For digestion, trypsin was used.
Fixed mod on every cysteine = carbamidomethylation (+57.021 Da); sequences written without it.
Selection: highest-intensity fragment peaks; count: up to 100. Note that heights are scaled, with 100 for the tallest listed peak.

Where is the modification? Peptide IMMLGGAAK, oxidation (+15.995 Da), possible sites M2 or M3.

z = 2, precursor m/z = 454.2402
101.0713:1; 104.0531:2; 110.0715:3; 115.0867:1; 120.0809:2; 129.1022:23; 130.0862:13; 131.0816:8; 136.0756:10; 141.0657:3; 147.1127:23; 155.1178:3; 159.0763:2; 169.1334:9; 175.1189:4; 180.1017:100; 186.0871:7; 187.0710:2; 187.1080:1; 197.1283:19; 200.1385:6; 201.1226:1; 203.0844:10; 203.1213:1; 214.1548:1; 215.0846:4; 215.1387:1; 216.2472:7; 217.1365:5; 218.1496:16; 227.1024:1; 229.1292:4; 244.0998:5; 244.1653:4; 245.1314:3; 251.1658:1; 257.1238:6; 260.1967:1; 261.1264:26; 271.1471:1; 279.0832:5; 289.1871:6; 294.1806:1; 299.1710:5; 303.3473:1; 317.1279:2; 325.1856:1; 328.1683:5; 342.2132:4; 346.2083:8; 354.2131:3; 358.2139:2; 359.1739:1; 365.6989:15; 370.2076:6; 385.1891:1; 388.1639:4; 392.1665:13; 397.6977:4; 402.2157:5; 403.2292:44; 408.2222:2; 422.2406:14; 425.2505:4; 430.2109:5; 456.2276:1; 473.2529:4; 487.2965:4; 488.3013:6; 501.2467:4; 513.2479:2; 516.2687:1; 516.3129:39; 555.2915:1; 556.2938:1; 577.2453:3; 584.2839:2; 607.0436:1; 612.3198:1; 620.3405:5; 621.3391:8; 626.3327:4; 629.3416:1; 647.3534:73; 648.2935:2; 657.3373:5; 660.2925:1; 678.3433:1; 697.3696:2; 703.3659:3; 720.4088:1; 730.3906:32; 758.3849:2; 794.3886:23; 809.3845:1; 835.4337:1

Agreement with b(2) at 261.1264 and y(7) at 647.3534 is found for M2 but not for M3. The site turns out to be M2: IM[Oxidation]MLGGAAK.

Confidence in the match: almost certain, 99%
Explained peaks: imm(M) at 104.0531 | y(1)-H2O at 129.1022 | y(1)-NH3 at 130.0862 | y(1) at 147.1127 | internal-GGA at 186.0871 | b(2)-CH4SO at 197.1283 | y(2)-H2O at 200.1385 | y(2)-NH3 at 201.1226 | y(2) at 218.1496 | internal-GGAA at 257.1238 | b(2) at 261.1264 | y(3) at 289.1871 | internal-LGGA at 299.1710 | b(3)-CH4SO at 328.1683 | y(4) at 346.2083 | internal-MLGG at 359.1739 | y(8)-CH4SO 2+ at 365.6989 | b(3) at 392.1665 | y(8) 2+ at 397.6977 | y(5) at 403.2292 | parent-CH4SO 2+ at 422.2406 | y(6) at 516.3129 | b(6)-CH4SO at 555.2915 | b(7)-CH4SO at 626.3327 | y(7) at 647.3534 | b(8)-CH4SO at 697.3696 | y(8)-CH4SO at 730.3906 | y(8) at 794.3886